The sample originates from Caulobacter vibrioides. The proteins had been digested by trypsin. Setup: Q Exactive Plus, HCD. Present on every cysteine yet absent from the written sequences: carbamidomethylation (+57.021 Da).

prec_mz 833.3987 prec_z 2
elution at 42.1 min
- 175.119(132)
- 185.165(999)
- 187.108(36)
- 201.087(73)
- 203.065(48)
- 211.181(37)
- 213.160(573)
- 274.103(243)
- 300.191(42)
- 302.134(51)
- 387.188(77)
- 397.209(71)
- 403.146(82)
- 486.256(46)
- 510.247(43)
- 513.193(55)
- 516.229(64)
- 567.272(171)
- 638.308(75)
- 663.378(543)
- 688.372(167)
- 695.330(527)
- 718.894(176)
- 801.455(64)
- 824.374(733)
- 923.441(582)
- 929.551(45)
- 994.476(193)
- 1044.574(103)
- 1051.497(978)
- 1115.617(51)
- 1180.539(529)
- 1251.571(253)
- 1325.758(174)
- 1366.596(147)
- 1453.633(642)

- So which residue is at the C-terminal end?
  Arginine, i.e. R.

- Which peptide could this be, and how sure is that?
  LVSDAEGAVEGAGGMFR [firm]

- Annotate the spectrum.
  a2 185.17
y11 1051.50
y8 824.37
y15 1453.63
y9 923.44
b2 213.16
y12 1180.54
y7 695.33
y13 1251.57
internal-SDA 274.10
y10 994.48
y5 567.27
y14 1366.60
y1 175.12
internal-SDAE 403.15
y6 638.31
internal-AE 201.09
b4-H2O 397.21
internal-VSD 302.13
internal-SD 203.07
b5 486.26
y4 510.25
b3 300.19
internal-VS 187.11
Looks chimeric with: VIEPLADKLGAAVGASR/2 at m/z 833.98, with y8 688.37, y9 801.46, y10 929.55, y11 1044.57, y12 1115.62, y14 1325.76